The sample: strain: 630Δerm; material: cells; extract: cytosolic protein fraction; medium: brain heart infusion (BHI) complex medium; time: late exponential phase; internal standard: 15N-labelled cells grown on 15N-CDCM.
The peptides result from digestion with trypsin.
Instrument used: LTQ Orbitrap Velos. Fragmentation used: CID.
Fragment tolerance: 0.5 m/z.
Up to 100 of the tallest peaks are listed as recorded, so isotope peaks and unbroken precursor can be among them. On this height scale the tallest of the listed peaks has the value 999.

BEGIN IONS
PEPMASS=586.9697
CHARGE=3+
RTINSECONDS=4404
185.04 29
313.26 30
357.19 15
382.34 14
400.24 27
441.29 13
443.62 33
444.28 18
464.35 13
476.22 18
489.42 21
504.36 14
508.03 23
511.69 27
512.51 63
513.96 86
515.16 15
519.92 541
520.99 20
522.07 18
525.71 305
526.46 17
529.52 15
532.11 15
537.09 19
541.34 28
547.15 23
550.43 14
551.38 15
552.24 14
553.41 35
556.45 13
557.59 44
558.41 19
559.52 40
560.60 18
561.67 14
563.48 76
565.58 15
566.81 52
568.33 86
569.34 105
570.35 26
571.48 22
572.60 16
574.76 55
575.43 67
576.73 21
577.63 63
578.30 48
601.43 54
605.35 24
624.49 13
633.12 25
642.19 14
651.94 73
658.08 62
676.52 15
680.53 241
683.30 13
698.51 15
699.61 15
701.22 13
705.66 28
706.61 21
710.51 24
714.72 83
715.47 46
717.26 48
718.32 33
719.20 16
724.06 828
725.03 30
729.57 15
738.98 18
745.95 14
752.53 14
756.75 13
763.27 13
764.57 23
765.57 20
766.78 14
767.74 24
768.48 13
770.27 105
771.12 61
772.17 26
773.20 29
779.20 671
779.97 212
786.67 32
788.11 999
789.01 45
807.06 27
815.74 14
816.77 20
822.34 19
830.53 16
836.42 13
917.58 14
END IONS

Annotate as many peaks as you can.
717.26 y6, 489.42 y8^2 +FL, 601.43 y10^2 +SH, 651.94 y11^2 +T, 680.53 y12^2 +G, 724.06 y13^2 +S, 788.11 y14^2 +Q, 525.71 y14^3, 185.04 b2 +AL, 313.26 b3 +Q, 400.24 b4 +S, 807.06 b15^2, 714.72 y13-18^2

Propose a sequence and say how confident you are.
ALQSGTSHFLGQHFTK
Certainty: firm
Lower-ranked matches: none

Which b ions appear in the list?
b2, b3, b4 and b15.

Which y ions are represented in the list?
y6, y8, y10, y11, y12, y13 and y14.